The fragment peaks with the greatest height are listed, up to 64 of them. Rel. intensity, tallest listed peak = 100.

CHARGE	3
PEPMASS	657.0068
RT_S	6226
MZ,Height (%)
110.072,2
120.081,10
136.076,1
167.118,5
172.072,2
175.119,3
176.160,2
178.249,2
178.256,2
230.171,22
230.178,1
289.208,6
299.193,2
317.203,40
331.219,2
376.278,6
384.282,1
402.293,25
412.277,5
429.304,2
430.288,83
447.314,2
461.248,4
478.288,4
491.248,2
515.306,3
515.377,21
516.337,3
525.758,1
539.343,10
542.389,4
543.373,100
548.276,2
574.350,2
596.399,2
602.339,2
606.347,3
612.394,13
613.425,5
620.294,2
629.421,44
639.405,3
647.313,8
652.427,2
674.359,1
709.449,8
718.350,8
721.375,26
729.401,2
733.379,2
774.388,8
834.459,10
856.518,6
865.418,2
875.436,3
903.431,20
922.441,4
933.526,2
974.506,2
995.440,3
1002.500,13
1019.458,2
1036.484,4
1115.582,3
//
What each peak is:
* 175.119 = y1
* 461.248 = y4
* 647.313 = y6
* 718.350 = y7
* 865.418 = y8
* 922.441 = y9
* 1036.484 = y10
* 331.219 = b1
* 478.288 = b2
* 606.347 = b3
* 721.375 = b4
* 834.459 = b5
* 933.526 = b6
* 1019.458 = y10-NH3
* 120.081 = immonium F
* 230.171 = intact tag
Suggested sequence: (+229.16)-TFQN(+0.98)LVNGFAGESQAR (high, 95%)
Modified residues: a TMT 6/10/11-plex tag on the N-terminus and deamidation on N4
Formula: C83[13C]4H134N23[15N]O28
Monoisotopic mass: 1967.9904 Da
Explained intensity: 19%
Source protein: Rubrerythrin (Dhaf_0382, B8G1S6)
Residues: 8-23
Species: Desulfitobacterium hafniense
Order not shown by the fragments: G11-E12, S13-A15

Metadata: Sample from Desulfitobacterium hafniense DCB-2. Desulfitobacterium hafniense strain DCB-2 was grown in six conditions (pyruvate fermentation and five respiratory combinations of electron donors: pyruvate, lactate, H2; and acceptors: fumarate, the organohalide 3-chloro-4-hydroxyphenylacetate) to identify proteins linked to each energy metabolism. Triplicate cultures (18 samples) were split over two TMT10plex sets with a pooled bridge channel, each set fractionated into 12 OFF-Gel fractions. The sample: strain: DCB-2; material: cells; extract: OFF-Gel peptide fraction; fraction: 01. Proteins were subjected to digestion with trypsin. The spectra come from Orbitrap Fusion Lumos, and fragmentation was by HCD.